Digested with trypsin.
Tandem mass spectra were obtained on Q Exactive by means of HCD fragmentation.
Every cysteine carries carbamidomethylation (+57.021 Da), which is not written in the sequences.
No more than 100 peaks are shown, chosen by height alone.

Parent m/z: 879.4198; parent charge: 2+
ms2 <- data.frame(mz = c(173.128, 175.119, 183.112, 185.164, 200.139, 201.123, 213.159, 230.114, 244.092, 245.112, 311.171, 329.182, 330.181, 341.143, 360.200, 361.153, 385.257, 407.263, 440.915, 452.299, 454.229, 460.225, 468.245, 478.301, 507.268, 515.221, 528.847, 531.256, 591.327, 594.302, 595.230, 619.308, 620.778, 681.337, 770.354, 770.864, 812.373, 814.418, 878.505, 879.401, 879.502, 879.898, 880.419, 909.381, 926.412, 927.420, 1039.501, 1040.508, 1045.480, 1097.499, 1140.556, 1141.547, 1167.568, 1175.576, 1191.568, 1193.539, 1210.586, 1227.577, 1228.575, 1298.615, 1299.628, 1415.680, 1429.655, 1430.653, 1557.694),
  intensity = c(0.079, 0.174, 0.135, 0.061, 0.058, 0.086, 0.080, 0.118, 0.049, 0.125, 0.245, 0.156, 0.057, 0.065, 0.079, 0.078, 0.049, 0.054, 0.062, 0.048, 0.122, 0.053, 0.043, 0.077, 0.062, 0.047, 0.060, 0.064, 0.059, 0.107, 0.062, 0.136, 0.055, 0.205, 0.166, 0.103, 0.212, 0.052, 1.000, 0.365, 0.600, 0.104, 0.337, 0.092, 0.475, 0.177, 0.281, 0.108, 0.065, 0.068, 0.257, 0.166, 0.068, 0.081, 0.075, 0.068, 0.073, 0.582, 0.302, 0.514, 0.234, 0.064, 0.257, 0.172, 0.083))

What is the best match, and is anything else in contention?
VTQMASTLNMSSFANR - 99%

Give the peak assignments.
173.128	a2
175.119	y1
183.112	b2-H2O
201.123	b2
230.114	int(TQ)
311.171	b3-H2O
329.182	b3
360.200	y3
361.153	int(TQM)
460.225	b4
507.268	y4
531.256	b5
594.302	y5
681.337	y6
770.354	y14-H2O^2
812.373	y7
814.418	b8-H2O
909.381	y8-NH3
926.412	y8
927.420	y8+i
1039.501	y9
1040.508	y9+i
1140.556	y10
1227.577	y11
1228.575	y11+i
1298.615	y12
1299.628	y12+i
1429.655	y13
1430.653	y13+i
1557.694	y14

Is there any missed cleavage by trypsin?
No.